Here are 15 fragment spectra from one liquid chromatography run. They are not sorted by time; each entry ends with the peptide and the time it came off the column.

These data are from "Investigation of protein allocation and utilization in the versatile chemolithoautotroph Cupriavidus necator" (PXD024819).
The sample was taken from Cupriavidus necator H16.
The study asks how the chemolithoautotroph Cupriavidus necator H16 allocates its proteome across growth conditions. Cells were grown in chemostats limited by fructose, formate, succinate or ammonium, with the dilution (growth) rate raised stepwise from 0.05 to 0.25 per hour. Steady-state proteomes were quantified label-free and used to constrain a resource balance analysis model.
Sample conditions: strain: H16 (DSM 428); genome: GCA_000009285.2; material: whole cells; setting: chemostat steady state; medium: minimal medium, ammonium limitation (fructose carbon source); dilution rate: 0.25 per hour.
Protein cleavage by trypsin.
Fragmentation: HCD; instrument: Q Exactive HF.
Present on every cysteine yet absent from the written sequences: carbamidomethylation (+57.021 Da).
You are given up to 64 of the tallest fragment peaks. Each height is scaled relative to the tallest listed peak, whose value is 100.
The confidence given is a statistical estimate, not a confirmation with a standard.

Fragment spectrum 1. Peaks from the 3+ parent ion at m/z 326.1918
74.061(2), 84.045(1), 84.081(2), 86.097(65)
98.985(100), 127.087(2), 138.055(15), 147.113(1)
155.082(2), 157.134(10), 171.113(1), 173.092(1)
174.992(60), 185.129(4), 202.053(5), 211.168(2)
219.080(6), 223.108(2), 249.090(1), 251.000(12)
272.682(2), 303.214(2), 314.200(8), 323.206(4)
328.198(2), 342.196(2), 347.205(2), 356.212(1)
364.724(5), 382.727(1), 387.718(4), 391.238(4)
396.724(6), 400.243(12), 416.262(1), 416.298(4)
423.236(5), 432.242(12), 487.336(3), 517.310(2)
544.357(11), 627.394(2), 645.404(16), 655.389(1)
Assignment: LAM(ox)TGAIRK - 99%
Assignments:
- 74.061: y1^2
- 84.081: Imm-K-NH3
- 86.097: Imm-L/I
- 147.113: y1
- 157.134: a2
- 185.129: b2
- 272.682: y5^2
- 303.214: y2
- 314.200: y6-H2O^2
- 323.206: y6^2
- 364.724: y7-CH4SO^2
- 387.718: y7-H2O^2
- 396.724: y7^2
- 400.243: y8-CH4SO^2
- 416.298: y3
- 423.236: y8-H2O^2
- 432.242: y8^2
- 487.336: y4
- 544.357: y5
- 627.394: y6-H2O
- 645.404: y6
Recorded at 16.7 min

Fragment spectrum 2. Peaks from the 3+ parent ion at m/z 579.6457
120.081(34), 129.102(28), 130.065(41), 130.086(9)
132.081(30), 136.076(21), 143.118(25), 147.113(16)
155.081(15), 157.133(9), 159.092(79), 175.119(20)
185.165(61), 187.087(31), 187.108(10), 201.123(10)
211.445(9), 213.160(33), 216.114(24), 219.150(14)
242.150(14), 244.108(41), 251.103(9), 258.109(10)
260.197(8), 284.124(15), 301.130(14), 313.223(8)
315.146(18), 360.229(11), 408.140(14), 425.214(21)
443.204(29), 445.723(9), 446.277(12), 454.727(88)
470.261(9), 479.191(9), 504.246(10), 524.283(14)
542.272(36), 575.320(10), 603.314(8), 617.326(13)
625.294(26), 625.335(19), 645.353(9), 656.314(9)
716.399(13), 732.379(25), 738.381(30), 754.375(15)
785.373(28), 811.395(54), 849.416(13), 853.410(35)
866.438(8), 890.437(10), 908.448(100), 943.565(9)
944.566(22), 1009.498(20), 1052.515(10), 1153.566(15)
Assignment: VIFVEGALPGETVSYR - 99%
Assignments:
- 120.081: Imm-F
- 136.076: Imm-Y
- 175.119: y1
- 185.165: a2
- 213.160: b2
- 242.150: internal GAL
- 258.109: internal EGA
- 284.124: internal PGE
- 360.229: b3
- 425.214: y3
- 445.723: y8-H2O^2
- 454.727: y8^2
- 524.283: y4
- 625.335: y5
- 716.399: b7
- 754.375: y6
- 811.395: y7
- 890.437: y8-H2O
- 908.448: y8
Likely also present: GWALGVTWQLPEHDK, charge 3, m/z 579.63; its peaks: y1 147.113, b2 244.108, b3 315.146, y5 625.294, y6 738.381, y7 866.438, y8 1052.515, y9 1153.566
Recorded at 50.6 min

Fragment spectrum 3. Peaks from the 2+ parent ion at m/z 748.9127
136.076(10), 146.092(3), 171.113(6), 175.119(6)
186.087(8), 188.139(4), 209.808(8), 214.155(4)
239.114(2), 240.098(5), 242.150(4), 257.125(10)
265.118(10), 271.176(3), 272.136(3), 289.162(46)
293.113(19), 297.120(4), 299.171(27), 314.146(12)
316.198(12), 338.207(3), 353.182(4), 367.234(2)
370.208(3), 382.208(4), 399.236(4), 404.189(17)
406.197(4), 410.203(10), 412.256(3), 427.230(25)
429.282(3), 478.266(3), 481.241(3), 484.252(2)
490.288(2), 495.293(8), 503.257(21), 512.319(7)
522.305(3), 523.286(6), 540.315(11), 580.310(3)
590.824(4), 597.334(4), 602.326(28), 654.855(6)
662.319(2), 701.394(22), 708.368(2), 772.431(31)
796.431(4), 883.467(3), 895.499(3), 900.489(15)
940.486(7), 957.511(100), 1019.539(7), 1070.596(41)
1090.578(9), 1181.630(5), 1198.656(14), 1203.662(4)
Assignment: LGQQLGQAVVVDNR - 99%
Assignments:
- 171.113: b2
- 175.119: y1
- 186.087: internal GQ
- 214.155: internal QL-CO
- 242.150: internal QL
- 257.125: internal QQ
- 271.176: a3
- 272.136: y2-NH3
- 289.162: y2
- 299.171: b3
- 314.146: internal GQQ
- 370.208: internal QQL
- 399.236: a4
- 404.189: y3
- 410.203: b4-NH3
- 427.230: b4
- 503.257: y4
- 512.319: a5
- 522.305: b5-H2O
- 523.286: b5-NH3
- 540.315: b5
- 580.310: b6-NH3
- 590.824: y11-H2O^2
- 597.334: b6
- 602.326: y5
- 654.855: y12-H2O^2
- 701.394: y6
- 708.368: b7-NH3
- 772.431: y7
- 796.431: b8
- 883.467: y8-NH3
- 895.499: b9
- 900.489: y8
- 940.486: y9-NH3
- 957.511: y9
- 1070.596: y10
- 1181.630: y11-NH3
- 1198.656: y11
Recorded at 34.4 min

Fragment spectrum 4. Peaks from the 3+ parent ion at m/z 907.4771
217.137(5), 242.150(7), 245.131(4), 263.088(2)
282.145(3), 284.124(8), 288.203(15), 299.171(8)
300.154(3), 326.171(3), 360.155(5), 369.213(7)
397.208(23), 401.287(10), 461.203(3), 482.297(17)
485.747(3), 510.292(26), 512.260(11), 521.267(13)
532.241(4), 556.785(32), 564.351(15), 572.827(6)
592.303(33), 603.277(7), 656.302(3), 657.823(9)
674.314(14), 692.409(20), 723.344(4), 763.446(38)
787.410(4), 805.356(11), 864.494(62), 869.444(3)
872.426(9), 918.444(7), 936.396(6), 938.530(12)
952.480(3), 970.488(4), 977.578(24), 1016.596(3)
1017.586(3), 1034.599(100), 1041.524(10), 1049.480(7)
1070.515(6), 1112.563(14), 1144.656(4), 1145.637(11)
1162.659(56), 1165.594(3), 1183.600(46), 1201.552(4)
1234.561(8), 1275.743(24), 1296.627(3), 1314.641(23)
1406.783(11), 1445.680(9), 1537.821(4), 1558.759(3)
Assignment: LPDAIPFDTAAAMMLQGLTAQYLIR - 95%
Assignments:
- 217.137: internal ML-CO
- 242.150: internal LQ
- 245.131: internal ML
- 263.088: internal MM
- 284.124: internal PDA
- 288.203: y2
- 299.171: internal LQG
- 300.154: internal DAI
- 326.171: b3
- 360.155: internal PFD
- 369.213: a4
- 397.208: b4
- 401.287: y3
- 461.203: internal PFDT
- 482.297: a5
- 510.292: b5
- 532.241: internal PFDTA
- 564.351: y4
- 572.827: y10-H2O^2
- 603.277: internal PFDTAA
- 692.409: y5
- 763.446: y6
- 864.494: y7
- 869.444: b8
- 952.480: b9-H2O
- 970.488: b9
- 977.578: y8
- 1016.596: y9-H2O
- 1034.599: y9
- 1041.524: b10
- 1112.563: b11
- 1144.656: y10-H2O
- 1145.637: y10-NH3
- 1162.659: y10
- 1165.594: b12-H2O
- 1183.600: b12
- 1275.743: y11
- 1296.627: b13-H2O
- 1314.641: b13
- 1406.783: y12
- 1445.680: b14
- 1537.821: y13
- 1558.759: b15
Recorded at 85.5 min

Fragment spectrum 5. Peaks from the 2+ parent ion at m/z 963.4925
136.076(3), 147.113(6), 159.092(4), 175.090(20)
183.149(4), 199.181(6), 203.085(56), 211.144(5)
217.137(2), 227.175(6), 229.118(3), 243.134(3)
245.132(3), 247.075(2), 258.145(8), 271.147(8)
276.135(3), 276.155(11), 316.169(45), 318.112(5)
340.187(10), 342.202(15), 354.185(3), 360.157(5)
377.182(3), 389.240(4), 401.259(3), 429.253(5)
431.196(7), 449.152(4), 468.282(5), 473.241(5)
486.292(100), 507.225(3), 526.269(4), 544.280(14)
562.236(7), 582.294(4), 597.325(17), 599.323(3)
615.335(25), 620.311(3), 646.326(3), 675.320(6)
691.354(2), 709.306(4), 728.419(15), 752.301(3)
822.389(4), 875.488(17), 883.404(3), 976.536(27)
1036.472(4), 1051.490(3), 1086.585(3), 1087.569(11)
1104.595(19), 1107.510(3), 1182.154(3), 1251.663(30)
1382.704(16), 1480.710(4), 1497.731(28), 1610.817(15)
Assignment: AMILDMFQTFIEPLEK - 99%
Assignments:
- 147.113: y1
- 175.090: a2
- 183.149: internal PL-CO
- 199.181: internal IL-CO
- 203.085: b2
- 211.144: internal PL
- 217.137: internal MI-CO
- 227.175: internal IL
- 229.118: internal LD
- 243.134: internal IE
- 245.132: internal MI
- 247.075: internal DM
- 258.145: y2-H2O
- 276.135: internal FQ
- 276.155: y2
- 316.169: b3
- 340.187: internal IEP
- 342.202: internal ILD
- 360.157: internal LDM
- 377.182: internal FQT
- 389.240: y3
- 401.259: a4
- 429.253: b4
- 468.282: y4-H2O
- 473.241: internal MILD
- 486.292: y4
- 507.225: internal LDMF
- 526.269: b5-H2O
- 544.280: b5
- 597.325: y5-H2O
- 615.335: y5
- 675.320: b6
- 728.419: y6
- 822.389: b7
- 875.488: y7
- 976.536: y8
- 1051.490: b9
- 1086.585: y9-H2O
- 1087.569: y9-NH3
- 1104.595: y9
- 1251.663: y10
- 1382.704: y11
- 1480.710: y12-NH3
- 1497.731: y12
- 1610.817: y13
Recorded at 79.8 min

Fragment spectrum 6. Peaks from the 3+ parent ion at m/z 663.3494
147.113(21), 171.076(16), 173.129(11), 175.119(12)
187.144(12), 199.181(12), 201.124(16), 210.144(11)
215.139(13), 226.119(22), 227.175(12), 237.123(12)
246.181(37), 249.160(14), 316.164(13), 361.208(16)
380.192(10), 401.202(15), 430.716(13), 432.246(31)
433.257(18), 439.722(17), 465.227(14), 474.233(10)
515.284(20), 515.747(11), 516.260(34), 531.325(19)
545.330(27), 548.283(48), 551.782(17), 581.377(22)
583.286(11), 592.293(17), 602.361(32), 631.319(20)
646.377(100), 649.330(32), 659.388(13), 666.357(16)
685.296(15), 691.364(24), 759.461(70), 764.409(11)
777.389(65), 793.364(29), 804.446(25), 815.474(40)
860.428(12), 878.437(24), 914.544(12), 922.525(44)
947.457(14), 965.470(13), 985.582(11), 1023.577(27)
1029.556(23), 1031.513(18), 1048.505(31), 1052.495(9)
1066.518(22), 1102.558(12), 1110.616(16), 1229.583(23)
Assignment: RLYDTQTSTYITLADVK - 99%
Assignments:
- 147.113: y1
- 187.144: internal IT-CO
- 215.139: internal IT
- 246.181: y2
- 316.164: b5-H2O^2
- 361.208: y3
- 380.192: b6-H2O^2
- 401.202: internal TLAD
- 430.716: b7-H2O^2
- 432.246: y4
- 433.257: b3
- 439.722: b7^2
- 474.233: b8-H2O^2
- 545.330: y5
- 548.283: b4
- 631.319: b5-H2O
- 646.377: y6
- 649.330: b5
- 759.461: y7
- 777.389: b6
- 860.428: b7-H2O
- 878.437: b7
- 922.525: y8
- 947.457: b8-H2O
- 965.470: b8
- 1023.577: y9
- 1048.505: b9-H2O
- 1066.518: b9
- 1229.583: b10
Recorded at 41.9 min

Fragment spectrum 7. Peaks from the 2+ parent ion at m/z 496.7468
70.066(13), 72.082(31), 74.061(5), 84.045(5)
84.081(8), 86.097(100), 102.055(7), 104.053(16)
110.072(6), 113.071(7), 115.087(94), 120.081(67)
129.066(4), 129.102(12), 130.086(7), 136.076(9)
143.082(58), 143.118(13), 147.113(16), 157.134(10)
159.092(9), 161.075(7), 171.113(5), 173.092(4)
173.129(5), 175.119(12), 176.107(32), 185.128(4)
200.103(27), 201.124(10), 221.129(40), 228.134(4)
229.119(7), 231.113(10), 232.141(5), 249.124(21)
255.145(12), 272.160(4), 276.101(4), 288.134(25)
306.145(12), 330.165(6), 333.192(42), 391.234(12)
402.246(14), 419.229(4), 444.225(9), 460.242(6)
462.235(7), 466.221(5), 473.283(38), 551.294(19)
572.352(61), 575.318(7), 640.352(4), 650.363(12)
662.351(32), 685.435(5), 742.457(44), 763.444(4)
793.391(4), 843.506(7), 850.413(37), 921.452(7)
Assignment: AAGMSLEWK - 99%
Assignments:
- 84.045: Imm-E-H2O
- 84.081: Imm-K-NH3
- 86.097: Imm-L/I
- 102.055: Imm-E
- 104.053: Imm-M
- 115.087: a2
- 129.066: internal AG
- 129.102: y1-H2O
- 130.086: y1-NH3
- 143.082: b2
- 147.113: y1
- 159.092: Imm-W
- 173.129: internal SL-CO
- 200.103: b3
- 201.124: internal SL
- 276.101: internal GMS
- 330.165: internal SLE
- 333.192: y2
- 444.225: y3-H2O
- 462.235: y3
- 575.318: y4
- 662.351: y5
- 793.391: y6
- 850.413: y7
- 921.452: y8
Likely also present: FTGIVAAVGR, charge 2, m/z 495.79; its peaks: y1 175.119, y2 232.141, b2 249.124, b3 306.145, y4 402.246, b4 419.229, y5 473.283, y6 572.352, y7 685.435, y8 742.457, y9 843.506
Recorded at 38.2 min

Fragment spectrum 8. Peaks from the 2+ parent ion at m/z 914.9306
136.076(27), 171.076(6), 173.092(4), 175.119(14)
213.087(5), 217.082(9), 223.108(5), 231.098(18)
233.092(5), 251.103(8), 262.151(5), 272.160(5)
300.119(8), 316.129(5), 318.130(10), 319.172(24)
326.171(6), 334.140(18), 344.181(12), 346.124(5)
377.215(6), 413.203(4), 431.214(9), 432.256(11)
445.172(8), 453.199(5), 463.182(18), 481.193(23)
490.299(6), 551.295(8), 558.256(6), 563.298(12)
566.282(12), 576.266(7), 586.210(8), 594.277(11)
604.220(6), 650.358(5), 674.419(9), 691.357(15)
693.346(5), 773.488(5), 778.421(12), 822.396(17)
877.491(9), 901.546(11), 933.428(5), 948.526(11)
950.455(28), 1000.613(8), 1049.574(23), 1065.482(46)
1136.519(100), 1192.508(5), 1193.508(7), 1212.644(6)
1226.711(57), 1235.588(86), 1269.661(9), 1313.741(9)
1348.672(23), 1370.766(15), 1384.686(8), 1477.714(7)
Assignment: YSTEIVADQMQMLGSR - 99%
Assignments:
- 136.076: Imm-Y
- 175.119: y1
- 213.087: internal TE-H2O
- 223.108: a2
- 231.098: internal TE
- 233.092: b2-H2O
- 251.103: b2
- 262.151: y2
- 300.119: internal STE-H2O
- 318.130: internal STE
- 319.172: y3
- 326.171: internal TEI-H2O
- 334.140: b3-H2O
- 344.181: internal TEI
- 431.214: internal STEI
- 432.256: y4
- 453.199: a4
- 463.182: b4-H2O
- 481.193: b4
- 563.298: y5
- 566.282: a5
- 576.266: b5-H2O
- 594.277: b5
- 691.357: y6
- 693.346: b6
- 822.396: y7
- 933.428: y8-NH3
- 950.455: y8
- 1065.482: y9
- 1136.519: y10
- 1235.588: y11
- 1348.672: y12
- 1477.714: y13
Likely also present: TDETDGYTAVQVTFGAR, charge 2, m/z 915.92; its peaks: b2 217.082, b3 346.124, y5 551.295, y6 650.358, y7 778.421, y8 877.491, y9 948.526, y10 1049.574, y11 1212.644, y12 1269.661, y13 1384.686
Recorded at 48.1 min

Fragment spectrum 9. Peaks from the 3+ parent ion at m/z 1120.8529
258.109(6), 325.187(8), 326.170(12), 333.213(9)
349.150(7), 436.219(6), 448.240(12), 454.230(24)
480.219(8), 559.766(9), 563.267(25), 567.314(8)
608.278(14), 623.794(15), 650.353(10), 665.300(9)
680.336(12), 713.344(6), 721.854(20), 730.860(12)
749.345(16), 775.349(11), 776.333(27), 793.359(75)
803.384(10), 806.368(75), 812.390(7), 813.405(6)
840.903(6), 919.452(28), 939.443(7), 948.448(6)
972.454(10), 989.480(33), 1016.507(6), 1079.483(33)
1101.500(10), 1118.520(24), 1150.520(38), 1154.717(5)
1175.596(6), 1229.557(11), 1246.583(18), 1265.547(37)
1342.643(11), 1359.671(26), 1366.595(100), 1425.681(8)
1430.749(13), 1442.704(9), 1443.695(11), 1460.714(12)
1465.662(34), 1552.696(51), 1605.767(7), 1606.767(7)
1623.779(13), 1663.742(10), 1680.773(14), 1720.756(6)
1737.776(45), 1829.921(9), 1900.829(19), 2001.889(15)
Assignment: QDHVQGQPVEQLTYGQSVTDACIGWDDSVK - 99%
Assignments:
- 258.109: internal EQ
- 325.187: internal QPV
- 326.170: internal PVE
- 333.213: y3
- 349.150: internal YGQ
- 448.240: y4
- 454.230: internal QPVE
- 480.219: b4
- 559.766: b10^2
- 563.267: y5
- 567.314: internal PVEQL
- 608.278: b5
- 623.794: b11^2
- 665.300: b6
- 680.336: b12^2
- 721.854: b13-H2O^2
- 730.860: b13^2
- 749.345: y6
- 775.349: b7-H2O
- 776.333: b7-NH3
- 793.359: b7
- 803.384: b14-H2O^2
- 806.368: y7
- 812.390: b14^2
- 840.903: b15^2
- 919.452: y8
- 939.443: b17-H2O^2
- 948.448: b17^2
- 972.454: b9-NH3
- 989.480: b9
- 1079.483: y9
- 1101.500: b10-NH3
- 1118.520: b10
- 1150.520: y10
- 1229.557: b11-NH3
- 1246.583: b11
- 1265.547: y11
- 1342.643: b12-NH3
- 1359.671: b12
- 1366.595: y12
- 1442.704: b13-H2O
- 1443.695: b13-NH3
- 1460.714: b13
- 1465.662: y13
- 1552.696: y14
- 1605.767: b14-H2O
- 1606.767: b14-H2O M+1
- 1623.779: b14
- 1680.773: p^2
- 1720.756: y16-NH3
- 1737.776: y16
- 1900.829: y17
- 2001.889: y18
Recorded at 46.3 min

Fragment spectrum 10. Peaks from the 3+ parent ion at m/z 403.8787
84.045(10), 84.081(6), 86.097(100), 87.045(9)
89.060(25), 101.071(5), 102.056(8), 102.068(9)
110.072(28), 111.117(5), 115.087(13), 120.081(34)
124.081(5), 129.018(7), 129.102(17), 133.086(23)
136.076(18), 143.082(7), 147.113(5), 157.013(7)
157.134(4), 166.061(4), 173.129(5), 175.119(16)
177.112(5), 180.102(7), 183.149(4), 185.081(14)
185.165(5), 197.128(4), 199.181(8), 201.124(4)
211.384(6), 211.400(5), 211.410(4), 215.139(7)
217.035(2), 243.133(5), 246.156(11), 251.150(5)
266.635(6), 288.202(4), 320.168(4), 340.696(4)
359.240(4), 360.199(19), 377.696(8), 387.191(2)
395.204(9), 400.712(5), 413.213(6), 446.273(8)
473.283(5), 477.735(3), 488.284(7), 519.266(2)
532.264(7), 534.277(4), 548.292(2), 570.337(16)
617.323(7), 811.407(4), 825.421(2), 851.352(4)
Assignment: AALEAHLEEAR - 98%
Assignments:
- 84.045: Imm-E-H2O
- 86.097: Imm-L/I
- 102.056: Imm-E
- 110.072: Imm-H
- 115.087: a2
- 143.082: b2
- 175.119: y1
- 246.156: y2
- 377.696: y6^2
- 413.213: y7^2
- 477.735: y8^2
- 534.277: y9^2
- 617.323: y5
- 825.421: y7
Recorded at 25.2 min

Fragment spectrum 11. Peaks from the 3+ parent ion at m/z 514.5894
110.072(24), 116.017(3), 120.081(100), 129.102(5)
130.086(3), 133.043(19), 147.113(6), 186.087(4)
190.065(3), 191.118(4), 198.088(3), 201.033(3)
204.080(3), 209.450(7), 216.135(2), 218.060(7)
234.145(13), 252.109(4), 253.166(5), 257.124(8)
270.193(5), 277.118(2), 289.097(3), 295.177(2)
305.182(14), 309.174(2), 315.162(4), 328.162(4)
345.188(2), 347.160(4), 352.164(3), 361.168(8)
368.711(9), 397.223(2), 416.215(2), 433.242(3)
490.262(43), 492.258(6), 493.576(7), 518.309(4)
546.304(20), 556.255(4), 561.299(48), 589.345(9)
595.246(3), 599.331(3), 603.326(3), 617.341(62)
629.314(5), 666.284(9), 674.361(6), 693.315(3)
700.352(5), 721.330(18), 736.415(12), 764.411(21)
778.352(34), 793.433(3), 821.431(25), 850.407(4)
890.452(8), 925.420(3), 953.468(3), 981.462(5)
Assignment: LRFEAFGCAGQASK - 99%
Assignments:
- 120.081: Imm-F
- 129.102: y1-H2O
- 130.086: y1-NH3
- 133.043: Imm-C(cam)
- 147.113: y1
- 186.087: internal GQ
- 190.065: internal GC-CO
- 216.135: y2-H2O
- 218.060: internal GC
- 234.145: y2
- 253.166: b2-NH3
- 257.124: internal AGQ
- 270.193: b2
- 277.118: internal FE
- 289.097: internal GCA
- 305.182: y3
- 309.174: b5^2
- 328.162: internal AGQA
- 352.164: y7-H2O^2
- 361.168: y7^2
- 416.215: y4-NH3
- 433.242: y4
- 490.262: y5
- 518.309: a4
- 546.304: b4
- 561.299: y6
- 589.345: a5
- 599.331: b5-H2O
- 617.341: b5
- 721.330: y7
- 736.415: a6
- 764.411: b6
- 778.352: y8
- 793.433: a7
- 821.431: b7
- 925.420: y9
- 953.468: a8
- 981.462: b8
Likely also present: HNLDDAIAHFSM(ox)R, charge 3, m/z 514.91; its peaks: b2 252.109, y4 556.255, b5 595.246, b6 666.284, y5 693.315, b8 850.407
Recorded at 33.4 min

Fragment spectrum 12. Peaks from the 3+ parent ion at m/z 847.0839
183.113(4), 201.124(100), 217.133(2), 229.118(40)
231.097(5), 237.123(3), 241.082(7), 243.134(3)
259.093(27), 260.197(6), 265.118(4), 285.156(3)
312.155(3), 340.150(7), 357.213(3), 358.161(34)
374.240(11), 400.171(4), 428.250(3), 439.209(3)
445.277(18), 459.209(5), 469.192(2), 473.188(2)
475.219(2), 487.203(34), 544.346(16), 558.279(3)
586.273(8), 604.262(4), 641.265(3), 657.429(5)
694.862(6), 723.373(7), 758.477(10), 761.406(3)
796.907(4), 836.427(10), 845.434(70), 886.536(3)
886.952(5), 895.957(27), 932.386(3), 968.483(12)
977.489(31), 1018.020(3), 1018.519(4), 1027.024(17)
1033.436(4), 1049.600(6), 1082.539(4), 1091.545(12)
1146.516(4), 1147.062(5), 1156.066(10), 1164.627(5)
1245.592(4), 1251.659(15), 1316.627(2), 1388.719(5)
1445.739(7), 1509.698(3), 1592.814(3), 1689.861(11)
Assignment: DIEEVYTPFGHSDYQTIVANIK - 99%
Assignments:
- 201.124: a2
- 229.118: b2
- 231.097: internal EE-CO
- 237.123: internal YT-CO
- 241.082: internal EE-H2O
- 243.134: internal IE
- 259.093: internal EE
- 260.197: y2
- 265.118: internal YT
- 285.156: internal VAN
- 340.150: b3-H2O
- 357.213: y3-NH3
- 358.161: b3
- 374.240: y3
- 428.250: y4-NH3
- 439.209: internal PFGH
- 445.277: y4
- 459.209: a4
- 469.192: b4-H2O
- 487.203: b4
- 544.346: y5
- 558.279: a5
- 586.273: b5
- 641.265: internal PFGHSD
- 657.429: y6
- 694.862: y12^2
- 723.373: y13^2
- 758.477: y7
- 796.907: y14^2
- 836.427: y15-H2O^2
- 845.434: y15^2
- 886.536: y8
- 886.952: y16-H2O^2
- 895.957: y16^2
- 968.483: y17-H2O^2
- 977.489: y17^2
- 1018.020: y18-H2O^2
- 1018.519: y18-NH3^2
- 1027.024: y18^2
- 1049.600: y9
- 1082.539: y19-H2O^2
- 1091.545: y19^2
- 1147.062: y20-H2O^2
- 1156.066: y20^2
- 1164.627: y10
- 1251.659: y11
- 1388.719: y12
- 1445.739: y13
- 1592.814: y14
- 1689.861: y15
Recorded at 55.2 min

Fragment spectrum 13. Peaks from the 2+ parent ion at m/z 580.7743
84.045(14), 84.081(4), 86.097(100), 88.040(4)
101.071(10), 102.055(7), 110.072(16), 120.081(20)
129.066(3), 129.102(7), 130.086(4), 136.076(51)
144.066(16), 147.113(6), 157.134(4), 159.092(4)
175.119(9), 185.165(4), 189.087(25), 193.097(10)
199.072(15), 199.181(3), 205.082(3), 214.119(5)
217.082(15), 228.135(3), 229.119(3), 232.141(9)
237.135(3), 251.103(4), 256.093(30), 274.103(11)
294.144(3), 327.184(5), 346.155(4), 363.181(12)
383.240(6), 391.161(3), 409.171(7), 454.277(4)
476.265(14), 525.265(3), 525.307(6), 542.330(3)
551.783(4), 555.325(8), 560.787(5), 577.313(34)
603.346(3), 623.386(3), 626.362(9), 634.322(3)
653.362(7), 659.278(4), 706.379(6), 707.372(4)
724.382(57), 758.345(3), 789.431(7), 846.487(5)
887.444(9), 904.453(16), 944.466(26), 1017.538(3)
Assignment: DTGYFTIMGR - 99%
Assignments:
- 86.097: Imm-L/I
- 88.040: a1
- 120.081: Imm-F
- 136.076: Imm-Y
- 175.119: y1
- 189.087: a2
- 199.072: b2-H2O
- 217.082: b2
- 232.141: y2
- 256.093: b3-H2O
- 274.103: b3
- 346.155: y3-NH3
- 363.181: y3
- 476.265: y4
- 577.313: y5
- 724.382: y6
- 887.444: y7
- 944.466: y8
Recorded at 48.7 min

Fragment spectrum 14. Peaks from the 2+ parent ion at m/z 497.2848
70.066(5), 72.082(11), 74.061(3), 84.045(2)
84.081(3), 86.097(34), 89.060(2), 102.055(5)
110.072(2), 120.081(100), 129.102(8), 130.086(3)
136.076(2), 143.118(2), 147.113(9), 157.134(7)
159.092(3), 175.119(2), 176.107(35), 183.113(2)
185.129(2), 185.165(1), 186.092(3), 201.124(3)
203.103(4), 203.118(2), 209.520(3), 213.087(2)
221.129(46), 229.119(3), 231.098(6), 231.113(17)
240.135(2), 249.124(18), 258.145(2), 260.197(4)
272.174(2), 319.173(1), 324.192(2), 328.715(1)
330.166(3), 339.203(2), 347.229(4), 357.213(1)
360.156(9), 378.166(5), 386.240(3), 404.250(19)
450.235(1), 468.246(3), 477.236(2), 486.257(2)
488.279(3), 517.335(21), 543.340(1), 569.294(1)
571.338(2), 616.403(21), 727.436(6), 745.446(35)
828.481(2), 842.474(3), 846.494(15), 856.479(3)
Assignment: FTEVIGSIK - 99%
Assignments:
- 72.082: Imm-V
- 74.061: Imm-T
- 84.045: Imm-E-H2O
- 84.081: Imm-K-NH3
- 86.097: Imm-L/I
- 102.055: Imm-E
- 120.081: Imm-F
- 129.102: y1-H2O
- 130.086: y1-NH3
- 147.113: y1
- 183.113: internal SI-H2O
- 201.124: internal SI
- 203.103: internal TE-CO
- 213.087: internal TE-H2O
- 221.129: a2
- 229.119: internal EV
- 231.098: internal TE
- 231.113: b2-H2O
- 240.135: internal IGS-H2O
- 249.124: b2
- 258.145: internal IGS
- 260.197: y2
- 330.166: internal TEV
- 347.229: y3
- 357.213: internal VIGS
- 360.156: b3-H2O
- 378.166: b3
- 386.240: y4-H2O
- 404.250: y4
- 477.236: b4
- 488.279: p-H2O^2
- 517.335: y5
- 616.403: y6
- 727.436: y7-H2O
- 745.446: y7
- 828.481: y8-H2O
- 846.494: y8
Recorded at 36.7 min

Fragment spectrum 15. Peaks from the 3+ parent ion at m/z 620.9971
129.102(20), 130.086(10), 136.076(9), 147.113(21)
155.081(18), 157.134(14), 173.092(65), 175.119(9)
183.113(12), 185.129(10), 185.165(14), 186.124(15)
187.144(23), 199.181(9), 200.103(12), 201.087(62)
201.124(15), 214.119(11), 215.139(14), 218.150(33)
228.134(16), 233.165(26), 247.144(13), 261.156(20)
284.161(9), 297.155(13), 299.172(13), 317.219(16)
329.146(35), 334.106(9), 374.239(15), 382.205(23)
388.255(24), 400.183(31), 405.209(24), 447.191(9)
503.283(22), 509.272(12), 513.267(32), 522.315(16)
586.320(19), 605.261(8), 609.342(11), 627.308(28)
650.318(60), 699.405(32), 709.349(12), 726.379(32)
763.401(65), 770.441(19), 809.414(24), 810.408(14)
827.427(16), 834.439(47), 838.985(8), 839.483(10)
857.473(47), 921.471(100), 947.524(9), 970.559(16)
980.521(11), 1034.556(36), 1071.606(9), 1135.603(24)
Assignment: AEQALNVTLSAIM(ox)DAVAK - 99%
Assignments:
- 129.102: y1-H2O
- 130.086: y1-NH3
- 147.113: y1
- 157.134: internal AL-CO
- 173.092: a2
- 185.129: internal AL
- 186.124: internal NV-CO
- 187.144: internal TL-CO
- 200.103: internal QA
- 201.087: b2
- 201.124: y2-NH3
- 214.119: internal NV
- 215.139: internal TL
- 218.150: y2
- 228.134: internal LN
- 299.172: internal ALN
- 317.219: y3
- 329.146: b3
- 334.106: internal M(ox)DA
- 382.205: y7^2
- 388.255: y4
- 400.183: b4
- 447.191: internal AIM(ox)D
- 503.283: y5
- 509.272: y10-NH3^2
- 513.267: b5
- 586.320: y6-CH4SO
- 627.308: b6
- 650.318: y6
- 699.405: y7-CH4SO
- 709.349: b7-NH3
- 726.379: b7
- 763.401: y7
- 770.441: y8-CH4SO
- 809.414: b8-H2O
- 827.427: b8
- 834.439: y8
- 857.473: y9-CH4SO
- 921.471: y9
- 970.559: y10-CH4SO
- 1034.556: y10
- 1071.606: y11-CH4SO
- 1135.603: y11
Recorded at 58.9 min